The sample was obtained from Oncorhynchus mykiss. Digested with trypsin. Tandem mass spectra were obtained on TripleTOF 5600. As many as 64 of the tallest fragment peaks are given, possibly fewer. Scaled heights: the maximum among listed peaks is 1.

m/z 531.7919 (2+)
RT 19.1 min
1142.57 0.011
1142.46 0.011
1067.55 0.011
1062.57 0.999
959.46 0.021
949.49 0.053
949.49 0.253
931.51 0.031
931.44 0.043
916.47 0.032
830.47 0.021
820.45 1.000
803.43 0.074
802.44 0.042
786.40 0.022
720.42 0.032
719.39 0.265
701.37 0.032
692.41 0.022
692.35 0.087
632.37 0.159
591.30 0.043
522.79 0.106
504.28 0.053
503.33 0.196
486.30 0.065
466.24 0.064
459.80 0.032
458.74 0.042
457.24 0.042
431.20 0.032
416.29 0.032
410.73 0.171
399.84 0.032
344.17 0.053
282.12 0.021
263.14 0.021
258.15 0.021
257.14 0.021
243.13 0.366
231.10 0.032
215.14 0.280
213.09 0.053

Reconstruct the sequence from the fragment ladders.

The precursor, m/z 531.7919 with charge state 2+, has neutral mass 1061.569 Da.

Reading the y ions from the C-terminus, with water plus a proton (19.018) as the start:
y? 416.29: +397.27 = residues left unassigned
y? 503.33: +87.04 = S
y? 632.37: +129.04 = E
y? 719.39: +87.02 = S
y? 820.45: +101.06 = T
y? 949.49: +129.04 = E
The whole peptide (MH+) lies 113.09 above the last y ion, matching L/I

b ions read from the N-terminal end; the starting point is a proton (1.007):
b2 243.13: +242.12 = a gap consistent with E + L/I, or K + N
b3 344.17: +101.04 = T
b? 916.47: +572.30 = residues left unassigned
The whole peptide (MH+ - H2O) lies 128.10 above the last b ion, matching K

The complement of y 416.29 lies 269.18 from b 916.47: a gap consistent with L/I + R

The steps fix LETSES[gap 269.18]K, where a mass stands for residues that they leave open. Read L as L or I.

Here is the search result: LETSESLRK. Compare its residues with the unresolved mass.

269.18: LR, 269.185 by calculation
Calculated mass 1061.572 Da; observed 1061.569 Da.

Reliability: very high
Peaks accounted for: 820.45 -> y7, 1062.57 -> p, 243.13 -> b2, 215.14 -> a2, 719.39 -> y6, 503.33 -> y4, 410.73 -> y7++, 632.37 -> y5, 522.79 -> p-H2O++, 803.43 -> y7-NH3, 486.30 -> y4-NH3, 466.24 -> y8-H2O++, 344.17 -> b3, 949.49 -> y8, 458.74 -> b8++, 802.44 -> y7-H2O, 416.29 -> y3, 916.47 -> b8